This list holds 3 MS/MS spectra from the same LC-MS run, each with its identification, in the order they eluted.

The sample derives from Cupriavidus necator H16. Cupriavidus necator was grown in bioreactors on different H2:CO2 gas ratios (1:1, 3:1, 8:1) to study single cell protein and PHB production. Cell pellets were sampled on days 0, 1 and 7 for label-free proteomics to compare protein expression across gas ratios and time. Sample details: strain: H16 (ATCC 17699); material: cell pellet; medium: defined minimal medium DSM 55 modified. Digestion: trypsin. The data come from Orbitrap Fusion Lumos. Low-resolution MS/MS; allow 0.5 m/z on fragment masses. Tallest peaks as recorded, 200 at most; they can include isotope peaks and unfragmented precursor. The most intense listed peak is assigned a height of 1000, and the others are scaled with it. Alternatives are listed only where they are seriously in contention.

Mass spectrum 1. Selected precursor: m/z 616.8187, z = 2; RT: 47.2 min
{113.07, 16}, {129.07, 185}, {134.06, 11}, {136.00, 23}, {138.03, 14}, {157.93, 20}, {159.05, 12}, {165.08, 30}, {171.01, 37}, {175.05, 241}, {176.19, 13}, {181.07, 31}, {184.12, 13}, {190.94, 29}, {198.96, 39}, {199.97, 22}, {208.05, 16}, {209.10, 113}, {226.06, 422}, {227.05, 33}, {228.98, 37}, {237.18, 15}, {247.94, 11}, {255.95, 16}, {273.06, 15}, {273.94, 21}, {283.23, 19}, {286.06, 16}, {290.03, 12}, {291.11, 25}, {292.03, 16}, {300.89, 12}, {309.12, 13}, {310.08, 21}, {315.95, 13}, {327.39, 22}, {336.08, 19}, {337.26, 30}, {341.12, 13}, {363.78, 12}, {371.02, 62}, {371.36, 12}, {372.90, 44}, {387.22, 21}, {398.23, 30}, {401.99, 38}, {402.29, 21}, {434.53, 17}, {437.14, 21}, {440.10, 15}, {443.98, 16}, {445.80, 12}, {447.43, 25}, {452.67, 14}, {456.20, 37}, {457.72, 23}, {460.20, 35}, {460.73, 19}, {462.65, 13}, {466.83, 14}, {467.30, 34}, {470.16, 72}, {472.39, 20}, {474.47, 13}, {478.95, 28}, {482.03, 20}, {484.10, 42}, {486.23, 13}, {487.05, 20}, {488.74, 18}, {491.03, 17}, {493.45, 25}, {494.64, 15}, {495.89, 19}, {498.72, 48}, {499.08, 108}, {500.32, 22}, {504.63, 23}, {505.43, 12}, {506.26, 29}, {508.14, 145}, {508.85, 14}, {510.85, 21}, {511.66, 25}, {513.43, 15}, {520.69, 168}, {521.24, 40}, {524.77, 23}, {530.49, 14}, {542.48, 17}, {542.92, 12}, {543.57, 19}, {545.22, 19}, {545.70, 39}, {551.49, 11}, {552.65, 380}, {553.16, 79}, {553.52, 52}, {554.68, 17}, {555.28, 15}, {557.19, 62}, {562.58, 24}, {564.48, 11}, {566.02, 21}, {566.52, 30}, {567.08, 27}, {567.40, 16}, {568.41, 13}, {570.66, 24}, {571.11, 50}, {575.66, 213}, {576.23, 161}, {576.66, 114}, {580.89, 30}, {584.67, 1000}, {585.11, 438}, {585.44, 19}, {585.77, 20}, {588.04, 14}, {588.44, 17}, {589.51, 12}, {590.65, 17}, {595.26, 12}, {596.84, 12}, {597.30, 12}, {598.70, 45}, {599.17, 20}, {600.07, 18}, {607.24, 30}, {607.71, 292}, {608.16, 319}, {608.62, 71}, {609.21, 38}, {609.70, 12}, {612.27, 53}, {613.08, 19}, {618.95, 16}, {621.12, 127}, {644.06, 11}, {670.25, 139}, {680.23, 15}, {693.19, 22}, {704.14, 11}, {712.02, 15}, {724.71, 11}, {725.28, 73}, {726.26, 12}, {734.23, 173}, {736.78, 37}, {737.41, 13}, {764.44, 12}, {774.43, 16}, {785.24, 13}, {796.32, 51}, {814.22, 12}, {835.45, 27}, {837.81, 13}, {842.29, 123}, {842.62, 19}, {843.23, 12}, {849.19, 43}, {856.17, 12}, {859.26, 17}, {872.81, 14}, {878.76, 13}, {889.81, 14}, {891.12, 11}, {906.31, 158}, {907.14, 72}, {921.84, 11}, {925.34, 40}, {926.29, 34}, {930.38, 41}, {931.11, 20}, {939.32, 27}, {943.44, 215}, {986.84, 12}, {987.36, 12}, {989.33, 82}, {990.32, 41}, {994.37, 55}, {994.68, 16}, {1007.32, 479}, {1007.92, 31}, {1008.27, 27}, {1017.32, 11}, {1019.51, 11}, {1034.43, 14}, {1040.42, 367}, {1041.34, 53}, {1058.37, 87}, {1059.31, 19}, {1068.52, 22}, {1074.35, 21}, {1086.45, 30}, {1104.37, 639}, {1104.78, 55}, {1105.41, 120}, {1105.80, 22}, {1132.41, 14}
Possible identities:
#1 KPTGDILAM[+15.9949]DR (confidence 99%)
Chemical formula: C51H89N15O18S
Bonds covered: 10 of 10
Fragment annotation: 157.93 [y1-NH3], 175.05 [y1], 209.10 [b2-NH3], 226.06 [b2], 310.08 [b3-NH3], 437.14 [y3], 499.08 [b5], 508.14 [y4], 552.65 [y10++], 608.16 [p-H2O++], 612.27 [b6], 613.08 [b6 M+1], 621.12 [y5], 725.28 [b7], 726.26 [b7 M+1], 734.23 [y6], 796.32 [b8], 849.19 [y7], 906.31 [y8], 907.14 [y8 M+1], 925.34 [b9-H2O], 943.44 [b9], 989.33 [y9-H2O], 1007.32 [y9], 1040.42 [b10-H2O], 1058.37 [b10], 1059.31 [b10 M+1], 1086.45 [y10-H2O], 1104.37 [y10]

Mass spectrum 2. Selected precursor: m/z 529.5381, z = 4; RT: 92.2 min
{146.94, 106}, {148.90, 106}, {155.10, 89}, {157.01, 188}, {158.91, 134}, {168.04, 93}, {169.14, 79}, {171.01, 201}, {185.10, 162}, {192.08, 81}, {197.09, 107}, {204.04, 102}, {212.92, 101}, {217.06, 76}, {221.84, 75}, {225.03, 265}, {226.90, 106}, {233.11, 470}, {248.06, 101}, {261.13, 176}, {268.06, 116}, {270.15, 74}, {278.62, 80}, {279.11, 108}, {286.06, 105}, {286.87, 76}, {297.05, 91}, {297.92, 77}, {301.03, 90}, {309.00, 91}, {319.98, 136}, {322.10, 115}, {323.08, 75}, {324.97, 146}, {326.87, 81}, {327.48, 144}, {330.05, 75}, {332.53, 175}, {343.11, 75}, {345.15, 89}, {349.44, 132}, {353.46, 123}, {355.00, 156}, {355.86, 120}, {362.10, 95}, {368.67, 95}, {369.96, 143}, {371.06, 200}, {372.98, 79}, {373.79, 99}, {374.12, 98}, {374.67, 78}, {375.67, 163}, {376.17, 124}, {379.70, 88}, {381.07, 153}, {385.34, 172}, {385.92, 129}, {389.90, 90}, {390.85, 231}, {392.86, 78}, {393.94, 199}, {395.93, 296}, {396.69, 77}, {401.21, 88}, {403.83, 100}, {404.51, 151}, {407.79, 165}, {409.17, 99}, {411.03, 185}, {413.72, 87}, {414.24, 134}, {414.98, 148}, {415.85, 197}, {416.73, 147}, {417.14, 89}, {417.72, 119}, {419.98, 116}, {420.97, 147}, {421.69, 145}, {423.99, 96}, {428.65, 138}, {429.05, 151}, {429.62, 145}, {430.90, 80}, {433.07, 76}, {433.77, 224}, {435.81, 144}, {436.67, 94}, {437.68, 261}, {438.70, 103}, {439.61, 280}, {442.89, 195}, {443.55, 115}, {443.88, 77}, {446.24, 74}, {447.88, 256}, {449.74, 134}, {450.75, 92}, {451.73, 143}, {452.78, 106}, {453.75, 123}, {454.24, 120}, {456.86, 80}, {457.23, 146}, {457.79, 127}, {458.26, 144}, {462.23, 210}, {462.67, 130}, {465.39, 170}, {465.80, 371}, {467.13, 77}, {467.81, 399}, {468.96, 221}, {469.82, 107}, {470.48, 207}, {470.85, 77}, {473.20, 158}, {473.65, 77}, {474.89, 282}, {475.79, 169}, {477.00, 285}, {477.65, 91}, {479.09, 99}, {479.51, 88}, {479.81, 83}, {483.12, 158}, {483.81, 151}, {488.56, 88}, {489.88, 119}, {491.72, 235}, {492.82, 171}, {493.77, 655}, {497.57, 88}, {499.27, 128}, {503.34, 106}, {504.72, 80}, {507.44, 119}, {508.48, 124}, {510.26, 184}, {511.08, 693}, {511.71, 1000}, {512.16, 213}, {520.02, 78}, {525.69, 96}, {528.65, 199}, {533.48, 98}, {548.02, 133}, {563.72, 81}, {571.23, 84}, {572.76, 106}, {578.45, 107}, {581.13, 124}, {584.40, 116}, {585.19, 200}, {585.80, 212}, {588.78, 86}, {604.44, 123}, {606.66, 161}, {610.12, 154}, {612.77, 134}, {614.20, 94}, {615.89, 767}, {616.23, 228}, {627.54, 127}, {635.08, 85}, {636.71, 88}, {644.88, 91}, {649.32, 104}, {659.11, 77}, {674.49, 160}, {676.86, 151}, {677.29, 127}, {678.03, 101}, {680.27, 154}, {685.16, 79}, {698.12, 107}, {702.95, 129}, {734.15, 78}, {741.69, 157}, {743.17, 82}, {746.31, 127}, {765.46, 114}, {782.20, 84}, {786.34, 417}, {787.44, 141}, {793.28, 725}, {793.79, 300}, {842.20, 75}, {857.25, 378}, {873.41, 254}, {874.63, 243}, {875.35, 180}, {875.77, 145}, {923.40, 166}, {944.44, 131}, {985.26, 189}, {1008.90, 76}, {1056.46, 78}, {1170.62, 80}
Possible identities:
#1 LGVPYTDAEIAKAPDELKGK (confidence 90%)
Chemical formula: C95H155N23O31
Bonds covered: 8 of 19
Fragment annotation: 204.04 [y2], 270.15 [b3], 493.77 [y9++], 746.31 [b7], 786.34 [y7], 787.44 [y7 M+1], 793.28 [y15++], 857.25 [y8], 1056.46 [y10]

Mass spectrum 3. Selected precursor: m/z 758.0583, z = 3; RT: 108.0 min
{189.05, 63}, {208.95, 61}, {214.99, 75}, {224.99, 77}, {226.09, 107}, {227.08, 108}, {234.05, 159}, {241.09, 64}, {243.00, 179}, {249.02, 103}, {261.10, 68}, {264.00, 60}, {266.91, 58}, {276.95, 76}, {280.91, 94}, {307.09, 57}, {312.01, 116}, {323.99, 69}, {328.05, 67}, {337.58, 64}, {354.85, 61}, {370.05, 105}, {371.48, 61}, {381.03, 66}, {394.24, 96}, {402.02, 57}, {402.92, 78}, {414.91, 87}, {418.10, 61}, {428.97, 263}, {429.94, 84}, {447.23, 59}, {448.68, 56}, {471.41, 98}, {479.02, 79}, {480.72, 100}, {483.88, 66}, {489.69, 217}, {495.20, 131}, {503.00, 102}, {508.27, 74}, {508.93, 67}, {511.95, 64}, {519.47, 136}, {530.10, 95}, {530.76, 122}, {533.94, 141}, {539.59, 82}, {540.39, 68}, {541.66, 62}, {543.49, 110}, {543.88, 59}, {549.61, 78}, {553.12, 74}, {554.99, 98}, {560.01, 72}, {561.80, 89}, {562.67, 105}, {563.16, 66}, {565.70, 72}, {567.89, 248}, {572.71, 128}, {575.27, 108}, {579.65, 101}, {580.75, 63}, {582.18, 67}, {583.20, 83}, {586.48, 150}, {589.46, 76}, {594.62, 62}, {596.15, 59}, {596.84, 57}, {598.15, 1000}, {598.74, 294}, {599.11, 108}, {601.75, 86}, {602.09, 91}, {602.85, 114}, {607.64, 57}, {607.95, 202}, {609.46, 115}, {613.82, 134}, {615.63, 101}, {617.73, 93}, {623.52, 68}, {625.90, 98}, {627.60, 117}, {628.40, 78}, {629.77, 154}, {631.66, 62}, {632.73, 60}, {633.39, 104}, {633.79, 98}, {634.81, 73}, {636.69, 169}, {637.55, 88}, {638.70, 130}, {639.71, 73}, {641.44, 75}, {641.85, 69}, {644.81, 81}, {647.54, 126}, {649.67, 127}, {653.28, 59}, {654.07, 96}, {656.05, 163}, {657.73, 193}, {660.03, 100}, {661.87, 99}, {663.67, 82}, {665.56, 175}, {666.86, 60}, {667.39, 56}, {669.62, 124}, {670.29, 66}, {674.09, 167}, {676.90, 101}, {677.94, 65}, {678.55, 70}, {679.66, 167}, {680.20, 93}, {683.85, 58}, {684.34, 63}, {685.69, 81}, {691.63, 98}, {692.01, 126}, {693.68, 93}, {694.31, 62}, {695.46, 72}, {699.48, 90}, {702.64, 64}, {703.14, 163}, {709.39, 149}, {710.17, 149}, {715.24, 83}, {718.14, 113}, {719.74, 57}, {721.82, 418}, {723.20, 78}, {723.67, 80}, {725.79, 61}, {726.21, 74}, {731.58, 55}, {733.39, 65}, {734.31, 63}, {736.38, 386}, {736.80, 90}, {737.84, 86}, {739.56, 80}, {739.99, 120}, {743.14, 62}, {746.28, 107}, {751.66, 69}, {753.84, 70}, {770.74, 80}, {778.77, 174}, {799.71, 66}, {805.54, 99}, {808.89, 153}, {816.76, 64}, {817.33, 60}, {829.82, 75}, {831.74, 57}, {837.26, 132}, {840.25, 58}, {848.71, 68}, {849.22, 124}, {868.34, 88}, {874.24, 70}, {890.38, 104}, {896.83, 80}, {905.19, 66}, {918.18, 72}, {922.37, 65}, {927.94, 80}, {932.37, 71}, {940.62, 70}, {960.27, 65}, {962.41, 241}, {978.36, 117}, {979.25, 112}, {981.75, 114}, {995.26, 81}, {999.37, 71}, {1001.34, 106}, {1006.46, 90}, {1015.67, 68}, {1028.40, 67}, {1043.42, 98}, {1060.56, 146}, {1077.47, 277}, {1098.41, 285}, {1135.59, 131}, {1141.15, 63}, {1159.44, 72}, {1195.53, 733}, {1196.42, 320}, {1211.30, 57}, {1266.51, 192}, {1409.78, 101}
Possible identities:
#1 NKPAPQNLDVPPYQFLTDSK (confidence 99%)
Chemical formula: C103H158N26O32
Bonds covered: 9 of 19
Fragment annotation: 226.09 [b2-NH3], 234.05 [y2], 243.00 [b2], 489.69 [b9++], 508.27 [b5], 563.16 [y5], 598.15 [y10++], 962.41 [b17++], 978.36 [b9], 1001.34 [y8], 1077.47 [b10], 1098.41 [y9], 1195.53 [y10], 1196.42 [y10 M+1]